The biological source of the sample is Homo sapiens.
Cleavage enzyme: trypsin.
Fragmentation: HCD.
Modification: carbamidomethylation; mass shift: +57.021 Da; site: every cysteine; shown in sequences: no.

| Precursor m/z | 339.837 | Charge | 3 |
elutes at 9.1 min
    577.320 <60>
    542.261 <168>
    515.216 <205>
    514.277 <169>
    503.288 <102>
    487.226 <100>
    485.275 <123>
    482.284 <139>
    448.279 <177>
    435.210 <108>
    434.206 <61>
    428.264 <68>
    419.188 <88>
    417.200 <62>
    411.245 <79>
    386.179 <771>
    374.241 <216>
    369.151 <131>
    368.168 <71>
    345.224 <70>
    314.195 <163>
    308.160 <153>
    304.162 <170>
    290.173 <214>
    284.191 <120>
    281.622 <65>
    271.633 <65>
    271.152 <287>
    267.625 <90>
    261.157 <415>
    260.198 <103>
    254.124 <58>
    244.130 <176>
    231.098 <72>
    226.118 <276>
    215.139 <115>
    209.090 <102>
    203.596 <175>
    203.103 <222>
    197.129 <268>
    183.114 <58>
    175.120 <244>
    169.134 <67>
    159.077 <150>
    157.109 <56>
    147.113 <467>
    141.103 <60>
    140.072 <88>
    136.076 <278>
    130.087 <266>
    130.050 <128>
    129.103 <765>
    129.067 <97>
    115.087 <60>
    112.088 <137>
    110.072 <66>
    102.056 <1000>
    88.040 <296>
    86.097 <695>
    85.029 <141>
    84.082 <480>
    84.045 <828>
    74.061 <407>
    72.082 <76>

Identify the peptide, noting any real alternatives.
RNDEELNK
Assignment confidence: 0.99
Other contenders: n/a

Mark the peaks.
74.06 → y1^2
84.05 → imm(E-H2O)
84.08 → imm(K-NH3)
86.10 → imm(L/I)
88.04 → imm(D)
102.06 → imm(E)
112.09 → imm(R-NH3)
129.10 → y1-H2O
130.09 → y1-NH3
147.11 → y1
244.13 → y2-NH3
254.12 → b2-NH3
261.16 → y2
271.15 → b2
368.17 → b3-H2O
369.15 → b3-NH3
374.24 → y3
386.18 → b3
485.28 → y4-H2O
503.29 → y4

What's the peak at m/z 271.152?
At m/z 271.152: b2, corresponding to the first 2 residues (RN), charge 1+.

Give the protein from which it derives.
Histone H2A type 1-A (H2AC1, Q96QV6), residues 89 to 96 (shared; other genes: 12).

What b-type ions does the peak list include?
b2 and b3.